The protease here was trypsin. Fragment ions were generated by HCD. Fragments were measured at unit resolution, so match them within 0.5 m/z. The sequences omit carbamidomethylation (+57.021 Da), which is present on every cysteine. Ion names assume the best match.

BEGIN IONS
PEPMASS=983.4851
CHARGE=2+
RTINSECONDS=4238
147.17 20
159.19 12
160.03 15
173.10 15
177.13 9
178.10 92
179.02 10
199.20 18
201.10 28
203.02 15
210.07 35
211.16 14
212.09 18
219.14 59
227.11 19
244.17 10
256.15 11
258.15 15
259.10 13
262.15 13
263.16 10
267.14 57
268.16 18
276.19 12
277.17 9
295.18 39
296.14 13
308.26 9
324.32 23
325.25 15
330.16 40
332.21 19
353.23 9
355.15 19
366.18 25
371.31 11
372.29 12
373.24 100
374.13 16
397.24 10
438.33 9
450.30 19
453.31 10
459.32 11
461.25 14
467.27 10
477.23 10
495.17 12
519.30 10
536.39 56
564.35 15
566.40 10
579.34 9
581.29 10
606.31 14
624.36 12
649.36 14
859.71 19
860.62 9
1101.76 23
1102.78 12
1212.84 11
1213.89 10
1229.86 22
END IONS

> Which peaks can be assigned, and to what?
147.17 = y(1), 276.19 = y(2), 373.24 = y(3), 536.39 = y(4), 649.36 = y(5), 859.71 = y(7), 1101.76 = y(10), 1229.86 = y(11), 295.18 = b(2), 366.18 = b(3), 495.17 = b(4), 624.36 = b(5), 258.15 = y(2)-H2O, 519.30 = y(4)-NH3, 477.23 = b(4)-H2O, 606.31 = b(5)-H2O, 267.14 = a(2), 467.27 = a(4), 374.13 = y(3) iso1, 860.62 = y(7) iso1, 1102.78 = y(10) iso1

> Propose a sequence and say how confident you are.
* YMAEEIQGANPILYPEK, 99%

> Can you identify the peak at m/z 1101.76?
Peak at m/z 1101.76, assigned y(10): the last 10 residues (GANPILYPEK), charge 1+.

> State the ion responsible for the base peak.
m/z 373.24 represents y(3), namely the last 3 residues (PEK), charge 1+.

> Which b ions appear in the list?
b2, b3, b4 and b5.